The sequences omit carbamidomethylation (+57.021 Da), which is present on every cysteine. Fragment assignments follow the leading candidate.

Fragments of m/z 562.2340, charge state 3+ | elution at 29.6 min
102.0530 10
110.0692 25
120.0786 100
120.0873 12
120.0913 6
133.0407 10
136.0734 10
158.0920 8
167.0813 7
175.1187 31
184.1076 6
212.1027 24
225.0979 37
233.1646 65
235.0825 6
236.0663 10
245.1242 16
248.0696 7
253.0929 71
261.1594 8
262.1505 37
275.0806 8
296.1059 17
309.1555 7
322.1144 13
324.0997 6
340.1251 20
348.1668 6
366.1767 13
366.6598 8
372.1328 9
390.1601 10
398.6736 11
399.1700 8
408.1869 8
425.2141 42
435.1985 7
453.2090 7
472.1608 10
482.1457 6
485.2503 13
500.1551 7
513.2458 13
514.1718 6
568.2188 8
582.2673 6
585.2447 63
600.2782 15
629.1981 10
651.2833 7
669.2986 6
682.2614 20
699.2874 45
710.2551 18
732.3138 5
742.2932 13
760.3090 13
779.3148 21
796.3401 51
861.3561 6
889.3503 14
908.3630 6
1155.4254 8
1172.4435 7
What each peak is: y1 = 175.1187 | y2 = 262.1505 | y3 = 425.2141 | y4 = 585.2447 | y5 = 699.2874 | y6 = 796.3401 | y6(2+) = 398.6736 | y9 = 1172.4435 | b2 = 261.1594 | b4 = 513.2458 | b5 = 600.2782 | b6 = 760.3090 | b7 = 889.3503 | y1-NH3 = 158.0920 | y2-NH3 = 245.1242 | y3-NH3 = 408.1869 | y4-NH3 = 568.2188 | y5-NH3 = 682.2614 | y6-NH3 = 779.3148 | y6-NH3(2+) = 390.1601 | y7-NH3 = 908.3630 | y9-NH3 = 1155.4254 | b5-H2O = 582.2673 | b6-H2O = 742.2932 | a2 = 233.1646 | a4 = 485.2503 | a6 = 732.3138 | a7 = 861.3561 | int(PN-CO) = 184.1076 | int(PN) = 212.1027 | int(HS) = 225.0979 | int(SC) = 248.0696 | int(N[Deamidated]H) = 253.0929 | int(NC) = 275.0806 | int(CY-CO) = 296.1059 | int(N[Deamidated]HS-H2O) = 322.1144 | int(CY) = 324.0997 | int(N[Deamidated]HS) = 340.1251 | int(IN[Deamidated]H) = 366.1767 | int(PNC) = 372.1328 | int(IN[Deamidated]HS) = 453.2090 | int(N[Deamidated]HSC) = 500.1551 | int(HSCE) = 514.1718 | imm H = 110.0692 | imm F = 120.0786 | imm Y = 136.0734
First choice: FIN[Deamidated]HSCEPNCYSR 95%
Mods: deamidation on N3
Formula: C70H101N21O24S2
Calculated mass: 1683.6770 Da
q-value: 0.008
Protein's organism: Homo sapiens
Measured neutral mass: 1683.680 Da

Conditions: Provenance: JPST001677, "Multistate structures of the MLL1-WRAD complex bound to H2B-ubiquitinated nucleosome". The biological source of the sample is Homo sapiens. Conditions of this sample: material: reconstituted MLL1-WRAD complex bound to H2B-ubiquitinated nucleosome; treatment: BS3 crosslinking. Protease used: trypsin. Mass spectrometer: LTQ Orbitrap Elite.